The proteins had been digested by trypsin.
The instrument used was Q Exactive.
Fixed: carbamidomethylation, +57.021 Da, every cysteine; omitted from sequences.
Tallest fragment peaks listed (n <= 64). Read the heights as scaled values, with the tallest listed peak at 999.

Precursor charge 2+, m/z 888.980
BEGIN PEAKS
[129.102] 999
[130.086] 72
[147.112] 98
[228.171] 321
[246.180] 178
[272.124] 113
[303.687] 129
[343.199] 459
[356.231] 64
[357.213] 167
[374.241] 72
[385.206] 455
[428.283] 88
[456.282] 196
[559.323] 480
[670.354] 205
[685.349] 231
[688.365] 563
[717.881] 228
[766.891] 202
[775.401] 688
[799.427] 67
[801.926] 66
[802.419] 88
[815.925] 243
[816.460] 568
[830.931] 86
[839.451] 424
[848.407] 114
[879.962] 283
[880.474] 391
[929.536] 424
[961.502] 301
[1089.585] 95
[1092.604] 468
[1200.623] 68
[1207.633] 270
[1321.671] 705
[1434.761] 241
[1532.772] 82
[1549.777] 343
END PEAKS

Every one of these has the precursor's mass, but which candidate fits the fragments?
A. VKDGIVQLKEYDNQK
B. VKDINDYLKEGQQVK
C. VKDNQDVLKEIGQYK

B, sequence VKDINDYLKEGQQVK. Count the b and y ions that match: 9 for A, 23 for B and 10 for C.

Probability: 99%
Labelled peaks:
* 147.112 = y1
* 246.180 = y2
* 374.241 = y3
* 559.323 = y5
* 688.365 = y6
* 816.460 = y7
* 929.536 = y8
* 1092.604 = y9
* 1207.633 = y10
* 1321.671 = y11
* 1434.761 = y12
* 717.881 = y12++
* 1549.777 = y13
* 775.401 = y13++
* 839.451 = y14++
* 228.171 = b2
* 343.199 = b3
* 456.282 = b4
* 685.349 = b6
* 848.407 = b7
* 961.502 = b8
* 1089.585 = b9
* 815.925 = b14++
* 129.102 = y1-H2O
* 130.086 = y1-NH3
* 356.231 = y3-H2O
* 357.213 = y3-NH3
* 670.354 = y6-H2O
* 799.427 = y7-NH3
* 1532.772 = y13-NH3
* 766.891 = y13-NH3++
* 830.931 = y14-NH3++
* 1200.623 = b10-H2O
* 879.962 = precursor-H2O++
* 880.474 = precursor-NH3++